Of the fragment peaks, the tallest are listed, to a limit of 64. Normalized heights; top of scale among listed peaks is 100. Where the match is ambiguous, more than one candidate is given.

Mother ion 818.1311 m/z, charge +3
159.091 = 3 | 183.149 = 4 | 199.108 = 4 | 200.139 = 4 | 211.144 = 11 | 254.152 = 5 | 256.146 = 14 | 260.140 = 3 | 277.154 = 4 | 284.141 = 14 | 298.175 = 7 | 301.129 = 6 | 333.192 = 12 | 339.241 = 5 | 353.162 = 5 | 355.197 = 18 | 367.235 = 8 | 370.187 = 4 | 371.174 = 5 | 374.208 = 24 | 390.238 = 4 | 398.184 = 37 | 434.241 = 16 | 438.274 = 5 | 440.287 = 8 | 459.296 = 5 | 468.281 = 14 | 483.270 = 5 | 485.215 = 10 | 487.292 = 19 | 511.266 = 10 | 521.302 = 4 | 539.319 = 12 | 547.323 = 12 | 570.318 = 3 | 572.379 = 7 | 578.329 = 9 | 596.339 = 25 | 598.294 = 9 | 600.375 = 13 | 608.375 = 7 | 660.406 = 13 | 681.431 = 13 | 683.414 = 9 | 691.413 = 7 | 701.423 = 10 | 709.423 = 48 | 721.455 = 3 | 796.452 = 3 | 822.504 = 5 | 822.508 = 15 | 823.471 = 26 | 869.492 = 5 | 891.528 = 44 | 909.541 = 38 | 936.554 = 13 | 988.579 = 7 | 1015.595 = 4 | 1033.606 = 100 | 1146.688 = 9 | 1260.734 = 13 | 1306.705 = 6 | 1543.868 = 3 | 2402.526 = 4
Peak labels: 1033.606 = y8+ | 709.423 = b8+ | 891.528 = b10-H2O+ | 909.541 = b10+ | 398.184 = internal PWN | 823.471 = y6+ | 596.339 = b7+ | 374.208 = internal PLY | 487.292 = internal LPLY | 355.197 = b4+ | 434.241 = y3+ | 822.508 = b9+ | 468.281 = b5+ | 256.146 = internal PW-CO | 284.141 = internal PW | 660.406 = y5+ | 936.554 = y7+ | 600.375 = internal PLYLL | 681.431 = a8+ | 1260.734 = y10+ | 547.323 = y4+ | 333.192 = y2+ | 539.319 = b6+ | 211.144 = internal LP | 511.266 = internal PWNL | 701.423 = internal PLYLLT | 485.215 = internal SPWN | 1146.688 = y9+ | 578.329 = b7-H2O+ | 440.287 = a5+ | 367.235 = internal PVGI | 988.579 = b11-H2O+ | 691.413 = b8-H2O+ | 298.175 = b3+ | 1306.705 = b13+ | 301.129 = internal WN | 438.274 = internal NLPL | 371.174 = internal SPW | 254.152 = internal PVG | 353.162 = internal SPW-H2O | 183.149 = internal LP-CO | 1015.595 = y8-H2O+ | 277.154 = internal LY | 199.108 = b2+ | 521.302 = b6-H2O+ | 390.238 = internal LYL | 1543.868 = y12+ | 159.091 = W immonium
Likeliest peptide: TPVGIAGLISPWNLPLYLLTWK - high
PTMs: none; Molecular formula: C121H186N26O28; Theoretical neutral mass: 2451.3930 Da; Bonds covered: 18 of 21; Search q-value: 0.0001

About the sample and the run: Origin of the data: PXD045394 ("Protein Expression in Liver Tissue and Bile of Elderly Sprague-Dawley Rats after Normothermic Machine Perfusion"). The sample material stems from Rattus norvegicus. Recorded for this sample: strain: Sprague-Dawley; material: liver tissue. The protease used was trypsin. Acquisition was done on impact II.